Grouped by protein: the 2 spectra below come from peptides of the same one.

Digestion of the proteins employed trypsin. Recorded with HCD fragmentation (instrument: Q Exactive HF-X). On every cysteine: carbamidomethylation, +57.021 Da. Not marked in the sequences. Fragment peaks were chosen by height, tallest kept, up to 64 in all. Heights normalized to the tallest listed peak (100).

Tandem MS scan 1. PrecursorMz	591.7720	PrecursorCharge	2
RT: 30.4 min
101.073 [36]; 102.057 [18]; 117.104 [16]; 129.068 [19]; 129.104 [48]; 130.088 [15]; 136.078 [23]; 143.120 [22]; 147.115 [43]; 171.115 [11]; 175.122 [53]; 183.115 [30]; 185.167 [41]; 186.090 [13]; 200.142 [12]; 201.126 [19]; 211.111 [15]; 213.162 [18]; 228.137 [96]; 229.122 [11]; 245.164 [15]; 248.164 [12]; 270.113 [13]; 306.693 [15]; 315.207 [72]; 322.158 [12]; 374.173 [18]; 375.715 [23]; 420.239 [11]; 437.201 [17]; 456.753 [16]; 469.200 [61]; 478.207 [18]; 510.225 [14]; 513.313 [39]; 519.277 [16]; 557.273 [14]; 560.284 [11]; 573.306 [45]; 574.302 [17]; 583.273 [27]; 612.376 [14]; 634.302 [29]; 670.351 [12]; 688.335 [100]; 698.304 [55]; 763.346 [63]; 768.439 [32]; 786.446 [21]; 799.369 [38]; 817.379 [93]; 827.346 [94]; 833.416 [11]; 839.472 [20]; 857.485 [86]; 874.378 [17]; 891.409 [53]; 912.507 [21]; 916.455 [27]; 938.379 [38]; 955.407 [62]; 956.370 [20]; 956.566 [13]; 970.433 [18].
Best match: GAVQEDNFM(+15.99)R
Confidence: confident
Alternatives: none
Peaks accounted for: 101.073: a2+; 102.057: imm. E; 129.068: b2+; 175.122: y1+; 200.142: a3+; 228.137: b3+; 322.158: y2+; 469.200: y7-H2O++; 478.207: y7++; 519.277: y4-CH4SO+; 583.273: y4+; 634.302: y5-CH4SO+; 698.304: y5+; 763.346: y6-CH4SO+; 827.346: y6+; 891.409: y7-CH4SO+; 938.379: y7-NH3+; 955.407: y7+

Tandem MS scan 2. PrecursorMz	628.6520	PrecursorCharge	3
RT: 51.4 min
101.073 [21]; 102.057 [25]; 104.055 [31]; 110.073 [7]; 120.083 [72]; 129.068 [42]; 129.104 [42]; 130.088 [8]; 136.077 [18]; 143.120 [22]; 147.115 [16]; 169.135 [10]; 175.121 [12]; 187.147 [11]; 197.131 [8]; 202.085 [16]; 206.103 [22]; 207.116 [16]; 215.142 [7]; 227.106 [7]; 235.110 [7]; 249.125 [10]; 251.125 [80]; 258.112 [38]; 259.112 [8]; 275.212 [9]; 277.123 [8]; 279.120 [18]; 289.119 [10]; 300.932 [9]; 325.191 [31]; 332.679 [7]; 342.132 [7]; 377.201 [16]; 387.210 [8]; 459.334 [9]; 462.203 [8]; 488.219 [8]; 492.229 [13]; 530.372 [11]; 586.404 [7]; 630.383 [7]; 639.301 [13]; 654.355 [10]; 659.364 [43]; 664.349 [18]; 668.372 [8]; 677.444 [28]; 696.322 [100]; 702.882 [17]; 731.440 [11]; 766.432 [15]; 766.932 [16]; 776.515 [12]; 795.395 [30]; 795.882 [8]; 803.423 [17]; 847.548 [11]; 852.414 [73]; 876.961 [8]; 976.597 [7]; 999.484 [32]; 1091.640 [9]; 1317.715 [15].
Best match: MFSNSPEDEAVFAALKK
Confidence: confident
Alternatives: none
Peaks accounted for: 102.057: imm. E; 104.055: imm. M; 120.083: imm. F; 129.104: y1-H2O+; 130.088: y1-NH3+; 147.115: y1+; 251.125: a2+; 275.212: y2+; 279.120: b2+; 289.119: int SNS; 342.132: int PED; 459.334: y4+; 530.372: y5+; 659.364: y12++; 677.444: y6+; 702.882: y13++; 776.515: y7+; 803.423: y15++; 847.548: y8+; 876.961: y16++; 976.597: y9+; 1317.715: y12+
Likely co-fragmented peptide: GAEFGVGFDMAR, charge 2, m/z 628.80; its peaks: 129.068: b2+; 175.121: y1+; 258.112: b3+; 377.201: y3+; 462.203: b5+; 492.229: y4+; 639.301: y5+; 696.322: y6+; 795.395: y7+; 852.414: y8+; 999.484: y9+

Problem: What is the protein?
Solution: DNA polymerase III PolC-type (polC, A0AAW9JNV0, Carnobacterium maltaromaticum).

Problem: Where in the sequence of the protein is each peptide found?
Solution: MFSNSPEDEAVFAALKK (282-298), GAVQEDNFMR (306-315).

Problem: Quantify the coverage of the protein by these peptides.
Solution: 27 of the 1449 residues, or 2%.